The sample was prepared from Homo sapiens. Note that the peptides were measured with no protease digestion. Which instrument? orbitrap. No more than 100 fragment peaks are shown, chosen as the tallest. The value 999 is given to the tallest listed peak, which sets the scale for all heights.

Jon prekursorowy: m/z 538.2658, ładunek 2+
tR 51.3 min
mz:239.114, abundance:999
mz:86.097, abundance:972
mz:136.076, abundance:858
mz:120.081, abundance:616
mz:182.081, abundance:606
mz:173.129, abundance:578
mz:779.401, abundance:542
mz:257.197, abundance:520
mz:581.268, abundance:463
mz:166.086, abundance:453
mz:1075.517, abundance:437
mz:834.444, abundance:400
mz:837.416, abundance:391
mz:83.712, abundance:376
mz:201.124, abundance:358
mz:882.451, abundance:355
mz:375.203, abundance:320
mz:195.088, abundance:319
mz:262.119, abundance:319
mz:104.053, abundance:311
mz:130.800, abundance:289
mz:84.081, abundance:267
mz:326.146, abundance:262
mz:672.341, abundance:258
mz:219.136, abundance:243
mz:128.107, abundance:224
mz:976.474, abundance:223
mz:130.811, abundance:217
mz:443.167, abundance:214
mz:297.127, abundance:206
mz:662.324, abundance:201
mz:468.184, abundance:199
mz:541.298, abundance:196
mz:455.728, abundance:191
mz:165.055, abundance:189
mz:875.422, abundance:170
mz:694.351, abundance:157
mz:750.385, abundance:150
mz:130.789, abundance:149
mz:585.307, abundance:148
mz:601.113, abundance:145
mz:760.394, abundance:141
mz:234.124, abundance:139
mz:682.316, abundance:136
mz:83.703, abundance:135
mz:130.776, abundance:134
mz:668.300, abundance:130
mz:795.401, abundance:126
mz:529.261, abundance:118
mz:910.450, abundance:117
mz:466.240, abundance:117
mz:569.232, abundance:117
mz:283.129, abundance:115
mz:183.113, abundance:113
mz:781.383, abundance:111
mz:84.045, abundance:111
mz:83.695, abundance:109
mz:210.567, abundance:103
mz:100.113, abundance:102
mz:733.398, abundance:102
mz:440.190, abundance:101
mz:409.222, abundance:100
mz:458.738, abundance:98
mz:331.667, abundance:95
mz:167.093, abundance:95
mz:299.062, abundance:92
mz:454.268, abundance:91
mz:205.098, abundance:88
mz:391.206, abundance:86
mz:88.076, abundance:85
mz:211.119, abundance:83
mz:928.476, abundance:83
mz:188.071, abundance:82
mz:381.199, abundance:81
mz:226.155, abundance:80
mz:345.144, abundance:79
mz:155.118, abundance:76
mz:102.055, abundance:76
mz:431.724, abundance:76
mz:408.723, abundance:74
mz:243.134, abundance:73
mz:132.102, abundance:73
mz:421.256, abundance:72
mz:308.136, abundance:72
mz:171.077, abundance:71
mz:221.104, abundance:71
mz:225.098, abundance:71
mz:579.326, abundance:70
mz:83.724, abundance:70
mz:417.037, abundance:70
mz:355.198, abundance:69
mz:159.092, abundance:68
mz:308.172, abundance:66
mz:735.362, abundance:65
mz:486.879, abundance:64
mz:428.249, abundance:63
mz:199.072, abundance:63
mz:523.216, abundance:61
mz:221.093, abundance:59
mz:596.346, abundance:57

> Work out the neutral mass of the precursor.
1074.517 Da, found by subtracting 1.00728 from the m/z and multiplying the difference by 2.

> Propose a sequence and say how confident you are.
THSPKEVMF
Match probability: 0.95

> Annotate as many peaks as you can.
y1 at 166.086; y2 at 297.127; y6 at 750.385; y7 at 837.416; b2 at 239.114; b3 at 326.146; b7 at 779.401; b8 at 910.450; b8 2+ at 455.728; b2-H2O at 221.104; b3-H2O at 308.136; b6-H2O at 662.324; b6-H2O 2+ at 331.667; b7-H2O 2+ at 381.199; a2 at 211.119; a8 at 882.451; precursor-H2O 2+ at 529.261; internal PKE at 355.198; internal PKEV at 454.268; internal PKEVM at 585.307; Imm-E-H2O at 84.045; Imm-K-NH3 at 84.081; Imm-E at 102.055; Imm-M at 104.053; Imm-F at 120.081